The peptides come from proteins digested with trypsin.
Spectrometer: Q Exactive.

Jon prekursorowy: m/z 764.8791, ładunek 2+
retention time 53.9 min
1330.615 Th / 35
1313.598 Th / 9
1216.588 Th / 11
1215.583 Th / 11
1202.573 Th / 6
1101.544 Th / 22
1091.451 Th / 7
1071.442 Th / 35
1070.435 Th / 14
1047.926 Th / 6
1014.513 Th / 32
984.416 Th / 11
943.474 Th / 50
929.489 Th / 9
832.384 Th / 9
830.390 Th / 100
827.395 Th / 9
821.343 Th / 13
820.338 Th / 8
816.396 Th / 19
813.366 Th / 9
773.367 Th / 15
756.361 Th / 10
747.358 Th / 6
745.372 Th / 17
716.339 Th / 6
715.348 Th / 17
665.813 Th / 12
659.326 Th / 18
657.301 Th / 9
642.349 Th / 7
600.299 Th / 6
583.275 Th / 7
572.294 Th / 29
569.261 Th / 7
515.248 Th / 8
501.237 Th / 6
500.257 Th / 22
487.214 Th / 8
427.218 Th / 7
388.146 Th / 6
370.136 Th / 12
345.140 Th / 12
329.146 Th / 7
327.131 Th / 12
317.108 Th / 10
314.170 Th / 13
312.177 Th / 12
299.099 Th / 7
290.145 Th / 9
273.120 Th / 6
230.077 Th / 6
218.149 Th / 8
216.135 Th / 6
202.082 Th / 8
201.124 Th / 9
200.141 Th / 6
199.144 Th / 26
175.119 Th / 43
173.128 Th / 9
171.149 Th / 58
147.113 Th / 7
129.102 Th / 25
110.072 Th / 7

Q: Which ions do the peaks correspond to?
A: y_1 +R (175.119); y_2 +H (312.177); y_4 +PY (572.294); y_5 +S (659.326); y_6 +N (773.367); y_7 +G (830.390); y_8 +L (943.474); y_9 +A (1014.513); y_10 +S (1101.544); y_11 +N (1215.583); y_12 +D (1330.615); y_12^2 (665.813); y_13^2 +V (715.348); b_2 +VV (199.144); b_3 +D (314.170); b_5 +NS (515.248); y_7-NH3 (813.366); y_12-NH3 (1313.598); y_12-NH3^2 (657.301); b_6-NH3 (569.261); a_2 (171.149); p-NH3^2 (756.361); NS internal (202.082); DN internal (230.077); NSA internal (273.120); DNS-H2O internal (299.099); DNS internal (317.108); VDN internal (329.146); DNSA internal (388.146); immonium H (110.072); y_11 isotope (1216.588)

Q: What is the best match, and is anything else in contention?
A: VVDNSALGNSPYHR (prob. 0.99)

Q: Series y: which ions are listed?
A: y1, y2, y4, y5, y6, y7, y8, y9, y10, y11, y12 and y13.

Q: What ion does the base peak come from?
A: m/z 830.390 is y_7: the last 7 residues (GNSPYHR), charge 1+.